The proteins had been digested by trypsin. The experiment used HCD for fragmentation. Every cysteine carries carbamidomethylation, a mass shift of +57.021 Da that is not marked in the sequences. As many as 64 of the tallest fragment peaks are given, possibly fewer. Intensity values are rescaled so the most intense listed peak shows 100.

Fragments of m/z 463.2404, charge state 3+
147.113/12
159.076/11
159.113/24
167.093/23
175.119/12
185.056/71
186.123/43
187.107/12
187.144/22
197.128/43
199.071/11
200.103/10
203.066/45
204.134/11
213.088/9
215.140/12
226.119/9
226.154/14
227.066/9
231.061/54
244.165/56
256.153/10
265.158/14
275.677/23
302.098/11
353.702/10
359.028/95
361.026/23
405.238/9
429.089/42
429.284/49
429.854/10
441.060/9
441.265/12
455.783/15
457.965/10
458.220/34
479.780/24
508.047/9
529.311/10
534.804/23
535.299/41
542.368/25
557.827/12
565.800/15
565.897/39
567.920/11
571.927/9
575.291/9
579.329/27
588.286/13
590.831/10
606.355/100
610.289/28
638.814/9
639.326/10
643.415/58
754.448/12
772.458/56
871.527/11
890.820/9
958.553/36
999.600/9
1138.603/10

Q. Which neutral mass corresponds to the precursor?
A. 1386.699 Da [(m/z − 1.00728) × 3].

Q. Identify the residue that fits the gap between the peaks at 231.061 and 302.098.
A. The match is alanine (A): gap 71.037, residue mass 71.037.

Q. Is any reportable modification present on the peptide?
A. No, none.

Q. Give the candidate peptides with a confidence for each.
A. DDAQSVETLGKPK, almost certain, 99%

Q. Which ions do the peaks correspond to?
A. {"147.113": "y1", "203.066": "a2", "226.154": "y2-18", "231.061": "b2", "244.165": "y2", "302.098": "b3", "429.284": "y4", "479.780": "y9^2", "534.804": "y10-18^2", "535.299": "y10-17^2", "542.368": "y5", "579.329": "y11^2", "643.415": "y6", "754.448": "y7-18", "772.458": "y7", "871.527": "y8", "958.553": "y9"}

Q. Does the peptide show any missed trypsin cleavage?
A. The peptide contains none.

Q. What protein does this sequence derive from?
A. Protein ELYS (AHCTF1, Q8WYP5), residues 2177 to 2189.